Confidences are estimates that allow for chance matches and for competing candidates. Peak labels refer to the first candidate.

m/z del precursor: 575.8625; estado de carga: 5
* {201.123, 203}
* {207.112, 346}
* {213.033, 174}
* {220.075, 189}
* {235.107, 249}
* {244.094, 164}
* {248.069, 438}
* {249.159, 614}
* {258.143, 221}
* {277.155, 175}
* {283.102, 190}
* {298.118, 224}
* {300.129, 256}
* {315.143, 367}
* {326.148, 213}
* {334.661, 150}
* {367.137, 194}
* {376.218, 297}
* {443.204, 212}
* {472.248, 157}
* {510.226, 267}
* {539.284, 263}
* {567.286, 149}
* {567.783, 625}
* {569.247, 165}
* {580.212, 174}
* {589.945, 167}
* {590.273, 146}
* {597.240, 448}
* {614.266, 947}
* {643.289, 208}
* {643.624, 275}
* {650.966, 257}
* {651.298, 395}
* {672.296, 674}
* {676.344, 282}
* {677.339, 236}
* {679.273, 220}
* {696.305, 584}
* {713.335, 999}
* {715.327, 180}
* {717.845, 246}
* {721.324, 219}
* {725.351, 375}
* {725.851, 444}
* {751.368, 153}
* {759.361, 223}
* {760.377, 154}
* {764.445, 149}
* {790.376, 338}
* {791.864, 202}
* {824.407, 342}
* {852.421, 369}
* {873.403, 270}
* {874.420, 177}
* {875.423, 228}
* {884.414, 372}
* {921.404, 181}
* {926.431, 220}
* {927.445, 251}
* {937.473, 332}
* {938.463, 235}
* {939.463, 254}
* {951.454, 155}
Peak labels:
mz,ion
376.218,y3 +TQK
539.284,y4 +Y
676.344,y5 +H
790.376,y6 +N
927.445,y7 +H
717.845,y11^2
884.414,y14^2 +SVM(ox)
589.945,y14^3
643.289,y15^3 +C(cam)
672.296,y16^3 +S
721.324,y17^3 +F
315.143,b2 +WQ
258.143,y2-NH3
852.421,y14-CH4SO^2
875.423,y14-H2O^2
298.118,b2-NH3
597.240,b5-H2O
696.305,b6-H2O
643.624,y15^3+i
Proposed sequence: WQEGNVFSC(cam)SVM(ox)H(cam)EALHNHYTQK (40%); alternatively WQEGNVFSC(cam)SVM(ox)HE(cam)ALHNHYTQK (25%)
The site of the modification is ambiguous.

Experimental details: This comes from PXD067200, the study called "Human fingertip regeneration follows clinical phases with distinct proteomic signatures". Species: Homo sapiens. Conditions of this sample: material: wound fluid; clinical group: fingertip amputation wound; treatment: silicone finger cap. The protein sample was treated with trypsin for digestion. The peptides were measured on Q Exactive HF.